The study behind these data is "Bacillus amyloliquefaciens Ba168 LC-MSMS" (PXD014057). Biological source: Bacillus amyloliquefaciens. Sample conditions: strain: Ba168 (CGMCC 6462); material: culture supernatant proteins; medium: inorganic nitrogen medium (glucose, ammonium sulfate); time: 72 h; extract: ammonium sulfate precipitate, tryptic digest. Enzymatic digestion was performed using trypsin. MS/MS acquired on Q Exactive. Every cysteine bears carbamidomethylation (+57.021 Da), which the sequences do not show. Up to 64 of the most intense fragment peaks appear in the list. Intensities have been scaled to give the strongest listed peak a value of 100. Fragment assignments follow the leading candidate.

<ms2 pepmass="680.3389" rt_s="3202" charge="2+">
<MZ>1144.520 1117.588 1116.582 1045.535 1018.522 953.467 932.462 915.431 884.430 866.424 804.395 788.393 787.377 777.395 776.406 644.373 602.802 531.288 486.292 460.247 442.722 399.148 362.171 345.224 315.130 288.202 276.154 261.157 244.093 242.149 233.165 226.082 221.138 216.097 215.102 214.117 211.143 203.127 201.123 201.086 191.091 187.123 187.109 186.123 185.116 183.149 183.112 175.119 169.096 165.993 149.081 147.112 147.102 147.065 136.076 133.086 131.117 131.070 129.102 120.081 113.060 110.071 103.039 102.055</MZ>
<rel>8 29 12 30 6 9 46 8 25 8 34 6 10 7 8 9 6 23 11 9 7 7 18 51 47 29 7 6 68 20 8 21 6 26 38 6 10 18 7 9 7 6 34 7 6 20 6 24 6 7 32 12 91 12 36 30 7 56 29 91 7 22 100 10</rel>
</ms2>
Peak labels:
y1 175.119
y2 288.202
y3 345.224
y4 460.247
y5 531.288
y6 644.373
y7 804.395
y8 932.462
y9 1045.535
y10 1116.582
b2 244.093
b3 315.130
y7-NH3 787.377
y8-NH3 915.431
b2-H2O 226.082
a2 216.097
imm(E) 102.055
Assignment: NEALQCIADGLR (almost certain, 99%)
Elemental formula: C55H94N18O20S
Calculated monoisotopic mass: 1358.6612 Da
Error: +1.5 ppm
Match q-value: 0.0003
Protein match: Gamma-glutamyl phosphate reductase (proA, A0AAP3YFA5)
Residues: 27-38
Taxon: Bacillus amyloliquefaciens
Observed mass: 1358.663 Da
Stretches of unproven order: N1-E2